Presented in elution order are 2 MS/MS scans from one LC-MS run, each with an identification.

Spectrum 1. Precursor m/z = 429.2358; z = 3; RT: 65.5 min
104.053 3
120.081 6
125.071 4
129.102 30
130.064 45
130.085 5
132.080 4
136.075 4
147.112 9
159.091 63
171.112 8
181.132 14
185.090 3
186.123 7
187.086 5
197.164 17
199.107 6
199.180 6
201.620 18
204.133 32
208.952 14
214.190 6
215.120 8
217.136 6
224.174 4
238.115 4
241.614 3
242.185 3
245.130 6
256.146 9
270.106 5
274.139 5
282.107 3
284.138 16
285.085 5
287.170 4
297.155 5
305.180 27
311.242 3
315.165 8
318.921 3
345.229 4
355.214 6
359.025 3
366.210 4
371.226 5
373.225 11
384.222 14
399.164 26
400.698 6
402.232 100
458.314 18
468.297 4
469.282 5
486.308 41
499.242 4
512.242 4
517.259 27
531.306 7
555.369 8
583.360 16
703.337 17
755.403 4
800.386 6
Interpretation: KIMLPWDPTGK, very high, 99%
Molecular formula: C60H96N14O15S
Matched intensity: 72%
From protein: Small ribosomal subunit protein uS3 (RPS3, P23396)
Residues: 187-197
Explained peaks: 147.112 = y1+; 204.133 = y2+; 305.180 = y3+; 402.232 = y4+; 201.620 = y4++; 517.259 = y5+; 703.337 = y6+; 800.386 = y7+; 400.698 = y7++; 242.185 = b2+; 373.225 = b3+; 486.308 = b4+; 583.360 = b5+; 129.102 = y1-H2O+; 130.085 = y1-NH3+; 186.123 = y2-H2O+; 287.170 = y3-H2O+; 384.222 = y4-H2O+; 224.174 = b2-H2O+; 355.214 = b3-H2O+; 468.297 = b4-H2O+; 469.282 = b4-NH3+; 214.190 = a2+; 345.229 = a3+; 458.314 = a4+; 555.369 = a5+; 171.112 = int. PT-CO; 199.107 = int. PT; 217.136 = int. IM-CO; 245.130 = int. IM; 284.138 = int. PW; 399.164 = int. PWD; 104.053 = imm. M; 159.091 = imm. W

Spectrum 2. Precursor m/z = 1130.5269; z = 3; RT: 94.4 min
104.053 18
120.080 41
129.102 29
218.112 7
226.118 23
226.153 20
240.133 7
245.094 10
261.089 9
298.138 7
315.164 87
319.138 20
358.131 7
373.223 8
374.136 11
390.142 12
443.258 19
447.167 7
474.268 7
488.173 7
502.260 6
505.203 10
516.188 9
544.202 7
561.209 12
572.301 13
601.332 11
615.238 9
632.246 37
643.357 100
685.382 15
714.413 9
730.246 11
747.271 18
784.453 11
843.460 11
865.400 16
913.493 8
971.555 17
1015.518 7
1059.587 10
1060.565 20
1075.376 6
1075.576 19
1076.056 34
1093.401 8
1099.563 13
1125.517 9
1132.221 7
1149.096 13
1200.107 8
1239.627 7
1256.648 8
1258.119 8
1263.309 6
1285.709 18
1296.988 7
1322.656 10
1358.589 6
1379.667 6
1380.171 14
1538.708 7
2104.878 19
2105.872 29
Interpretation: [-17.0265]-QMFGNADMNTFPTFKFEDPKFEVIEKPQA, very high, 99%
Molecular formula: C156H225N35O46S2
Matched intensity: 67%
From protein: ATP synthase peripheral stalk subunit F6, mitochondrial (ATP5PF, P18859)
Residues: 80-108
Explained peaks: 218.112 = y2+; 315.164 = y3+; 443.258 = y4+; 572.301 = y5+; 685.382 = y6+; 784.453 = y7+; 913.493 = y8+; 1060.565 = y9+; 1285.709 = y11+; 643.357 = y11++; 1149.096 = y19++; 1379.667 = y23++; 390.142 = b3+; 447.167 = b4+; 561.209 = b5+; 632.246 = b6+; 747.271 = b7+; 1093.401 = b10+; 2104.878 = b18+; 298.138 = y3-NH3+; 730.246 = b7-NH3+; 226.118 = int. PQ; 226.153 = int. PK; 319.138 = int. FGN; 358.131 = int. GNAD; 373.223 = int. PKF; 474.268 = int. PTFK; 502.260 = int. PKFE; 601.332 = int. PKFEV; 714.413 = int. PKFEVI; 104.053 = imm. M; 120.080 = imm. F; 1380.171 = y23++ isotope; 2105.872 = b18+ isotope

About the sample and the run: The sample derives from Homo sapiens. Recorded for this sample: extract: whole proteome; method: triplex SILAC (light/medium/heavy), basic reversed-phase fractionation, Q Exactive; silac mix: light lenalidomide 1 uM, medium lenalidomide 10 uM, heavy DMSO; fraction: 22. Ion dissociation was performed by HCD.